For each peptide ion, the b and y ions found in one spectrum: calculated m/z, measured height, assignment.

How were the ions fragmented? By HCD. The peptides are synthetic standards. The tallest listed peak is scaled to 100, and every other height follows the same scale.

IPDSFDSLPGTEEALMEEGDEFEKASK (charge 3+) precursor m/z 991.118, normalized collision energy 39
[147.11,31.7] <y1+>
[211.14,31.1] <b2+>
[234.14,61.5] <y2+>
[305.18,77.0] <y3+>
[326.17,16.6] <b3+>
[413.20,12.5] <b4+>
[433.28,100.0] <y4+>
[562.32,45.2] <y5+>
[675.30,29.5] <b6+>
[709.39,44.7] <y6+>
[762.33,84.0] <b7+>
[838.43,29.4] <y7+>
[875.41,97.8] <b8+>
[953.46,11.4] <y8+>
[1010.48,45.5] <y9+>
[1029.49,13.6] <b10+>
[1139.52,32.0] <y10+>
[1259.58,11.2] <b12+>
[1268.56,30.3] <y11+>
[1388.62,10.2] <b13+>
[1399.60,36.8] <y12+>
[1583.73,9.6] <y14+>

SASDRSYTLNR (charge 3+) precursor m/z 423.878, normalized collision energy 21
[159.08,9.9] <b2+>
[175.12,0.5] <y1+>
[201.63,0.3] <y3++>
[246.11,0.3] <b3+>
[252.15,0.8] <y4++>
[259.12,0.1] <b5++>
[289.16,1.4] <y2+>
[302.64,0.2] <b6++>
[333.68,0.1] <y5++>
[384.17,0.3] <b7++>
[402.25,2.9] <y3+>
[434.69,0.3] <b8++>
[455.25,2.1] <y7++>
[503.29,4.5] <y4+>
[512.76,3.9] <y8++>
[517.24,0.2] <b5+>
[556.28,100.0] <y9++>
[591.80,12.6] <y10++>
[604.27,0.6] <b6+>
[666.36,0.3] <y5+>
[753.39,0.3] <y6+>
[767.33,0.8] <b7+>
[868.38,0.3] <b8+>

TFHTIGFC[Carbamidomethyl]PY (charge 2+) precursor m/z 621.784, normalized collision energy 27
[182.08,1.8] <y1+>
[279.13,100.0] <y2+>
[386.18,4.4] <b3+>
[402.71,0.7] <b7++>
[439.16,10.6] <y3+>
[482.72,1.5] <b8++>
[487.23,6.1] <b4+>
[531.25,0.3] <b9++>
[600.31,6.8] <b5+>
[657.34,6.7] <b6+>
[804.40,14.6] <b7+>
[964.43,38.3] <b8+>
[994.45,0.7] <y8+>

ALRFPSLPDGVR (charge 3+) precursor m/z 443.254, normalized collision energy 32
[175.12,17.3] <y1+>
[185.13,1.9] <b2+>
[244.65,0.5] <b4++>
[272.15,63.7] <y5++>
[274.19,0.8] <y2+>
[293.18,3.1] <b5++>
[328.69,1.0] <y6++>
[331.21,61.3] <y3+>
[336.70,3.5] <b6++>
[341.23,10.1] <b3+>
[393.24,0.8] <b7++>
[446.24,46.5] <y4+>
[488.30,9.8] <b4+>
[494.27,0.5] <y9++>
[543.29,100.0] <y5+>
[572.32,2.3] <y10++>
[585.35,0.8] <b5+>
[628.86,0.7] <y11++>
[656.37,4.5] <y6+>
[672.38,46.2] <b6+>
[743.40,1.2] <y7+>
[785.47,14.6] <b7+>
[987.53,0.3] <y9+>

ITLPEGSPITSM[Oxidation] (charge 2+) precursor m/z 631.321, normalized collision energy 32
[166.05,100.0] <y1+>
[215.14,18.0] <b2+>
[253.09,47.8] <y2+>
[354.13,19.0] <y3+>
[564.27,26.9] <y5+>
[908.51,5.7] <b9+>
[934.42,15.0] <y9+>

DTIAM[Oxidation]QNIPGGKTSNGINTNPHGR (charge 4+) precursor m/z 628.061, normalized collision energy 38
[175.12,16.4] <y1+>
[217.08,37.0] <b2+>
[232.14,26.6] <y2+>
[233.63,10.9] <y4++>
[330.17,14.6] <b3+>
[369.20,11.1] <y3+>
[401.20,8.3] <b4+>
[466.25,98.4] <y4+>
[536.27,6.4] <y16+++>
[580.30,21.2] <y5+>
[681.34,27.6] <y6+>
[698.36,5.4] <y13++>
[726.87,4.4] <y14++>
[727.36,8.5] <y21+++>
[755.38,12.7] <y15++>
[795.39,89.4] <y7+>
[803.91,100.0] <y16++>
[908.47,7.4] <y8+>
[965.47,18.8] <b19++>
[965.49,18.8] <y9+>
[1079.53,13.0] <y10+>
[1166.57,18.5] <y11+>
[1267.61,20.1] <y12+>

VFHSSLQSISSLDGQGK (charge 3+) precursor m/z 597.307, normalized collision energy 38
[147.11,12.1] <y1+>
[204.13,42.0] <y2+>
[247.14,1.3] <b2+>
[332.19,12.1] <y3+>
[384.20,48.0] <b3+>
[389.21,78.4] <y4+>
[400.21,2.3] <b7++>
[443.72,1.9] <b8++>
[471.24,22.6] <b4+>
[504.24,58.3] <y5+>
[558.27,28.8] <b5+>
[617.33,30.3] <y6+>
[671.35,31.2] <b6+>
[701.35,2.4] <b13++>
[704.36,40.9] <y7+>
[791.39,100.0] <y8+>
[799.41,22.1] <b7+>
[886.44,21.9] <b8+>
[904.47,6.1] <y9+>
[991.51,8.8] <y10+>